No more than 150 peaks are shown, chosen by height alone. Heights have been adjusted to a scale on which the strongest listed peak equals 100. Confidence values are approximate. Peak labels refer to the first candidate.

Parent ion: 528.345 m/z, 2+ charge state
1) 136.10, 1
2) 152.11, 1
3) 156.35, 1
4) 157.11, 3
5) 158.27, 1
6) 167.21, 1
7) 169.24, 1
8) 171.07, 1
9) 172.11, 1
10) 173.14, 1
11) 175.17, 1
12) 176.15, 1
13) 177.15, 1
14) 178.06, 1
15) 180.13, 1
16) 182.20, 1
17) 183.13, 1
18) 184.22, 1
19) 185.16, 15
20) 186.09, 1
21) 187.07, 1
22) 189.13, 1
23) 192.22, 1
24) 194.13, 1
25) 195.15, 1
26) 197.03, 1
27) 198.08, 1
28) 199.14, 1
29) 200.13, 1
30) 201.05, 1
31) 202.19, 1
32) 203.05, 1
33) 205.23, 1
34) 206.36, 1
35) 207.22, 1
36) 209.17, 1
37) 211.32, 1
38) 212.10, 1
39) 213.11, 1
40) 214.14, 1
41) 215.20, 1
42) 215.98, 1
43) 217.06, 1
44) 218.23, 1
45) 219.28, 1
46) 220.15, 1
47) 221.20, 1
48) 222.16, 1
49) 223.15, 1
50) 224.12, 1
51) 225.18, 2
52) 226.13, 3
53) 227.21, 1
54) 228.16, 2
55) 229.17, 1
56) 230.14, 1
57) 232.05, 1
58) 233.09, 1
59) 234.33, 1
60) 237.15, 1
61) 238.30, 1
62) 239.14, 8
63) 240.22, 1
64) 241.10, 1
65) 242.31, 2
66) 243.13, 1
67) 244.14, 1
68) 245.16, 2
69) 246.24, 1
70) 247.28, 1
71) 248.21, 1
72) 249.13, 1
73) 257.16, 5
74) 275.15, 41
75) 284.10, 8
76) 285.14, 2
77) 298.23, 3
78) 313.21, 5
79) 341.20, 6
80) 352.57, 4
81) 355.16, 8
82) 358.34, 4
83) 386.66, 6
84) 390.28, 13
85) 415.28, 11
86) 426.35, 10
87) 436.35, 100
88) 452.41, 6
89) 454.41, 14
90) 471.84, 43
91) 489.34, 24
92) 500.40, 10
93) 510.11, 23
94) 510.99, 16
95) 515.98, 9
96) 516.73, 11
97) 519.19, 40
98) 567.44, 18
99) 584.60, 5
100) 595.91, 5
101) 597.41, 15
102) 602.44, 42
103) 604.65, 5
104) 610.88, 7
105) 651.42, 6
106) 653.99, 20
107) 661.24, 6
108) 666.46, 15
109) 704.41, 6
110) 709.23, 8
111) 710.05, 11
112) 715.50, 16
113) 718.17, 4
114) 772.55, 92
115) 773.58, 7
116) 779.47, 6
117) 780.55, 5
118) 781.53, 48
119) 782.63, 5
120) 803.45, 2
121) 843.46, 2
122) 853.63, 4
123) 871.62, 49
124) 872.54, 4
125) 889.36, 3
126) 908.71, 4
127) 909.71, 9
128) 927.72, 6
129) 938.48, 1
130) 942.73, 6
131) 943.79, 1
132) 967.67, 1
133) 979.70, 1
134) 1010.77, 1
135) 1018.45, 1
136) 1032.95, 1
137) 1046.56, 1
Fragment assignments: y2 +KK (275.15); y3 +D (390.28); y4 +V (489.34); y5 +L (602.44); y6 +L (715.50); y6(2+) (358.34); y7 +G (772.55); y8 +V (871.62); y9 +A (942.73); y9(2+) (471.84); b2 +LA (185.16); b3 +V (284.10); b4 +G (341.20); b5 +L (454.41); b6 +L (567.44); b7 +V (666.46); b8 +D (781.53); b9 +K (909.71); y2-H2O (257.16); y8-H2O (853.63); a2 (157.11); a4 (313.21); a5 (426.35); y8(2+) or b5-H2O (436.35); precursor-H2O(2+) (519.19); y7 iso1 (773.58); b8 iso1 (782.63); y8 iso1 (872.54); y9 iso1 (943.79)
Proposed peptides:
#1 LAVGLLVDKK (prob. 0.99)
Calculated monoisotopic mass: 1054.6750 Da; Intensity explained: 69%; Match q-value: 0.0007; Source protein: Uncharacterized protein (NWMN_0632, A0A0H3K7D8); Position in protein: 125-134; Neutral mass: 1054.675 Da; Order not fixed by the main ion series: none

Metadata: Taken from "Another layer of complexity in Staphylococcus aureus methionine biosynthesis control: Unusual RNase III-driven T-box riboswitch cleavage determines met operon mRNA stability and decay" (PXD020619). Material from Staphylococcus aureus subsp. aureus str. Newman was analysed. Sample conditions: strain: Newman; material: cells; medium: chemically defined medium without methionine; treatment: methionine addition after methionine deprivation; dose: 10 mM methionine. Protease: trypsin. Fragment m/z values are accurate only to about 0.5.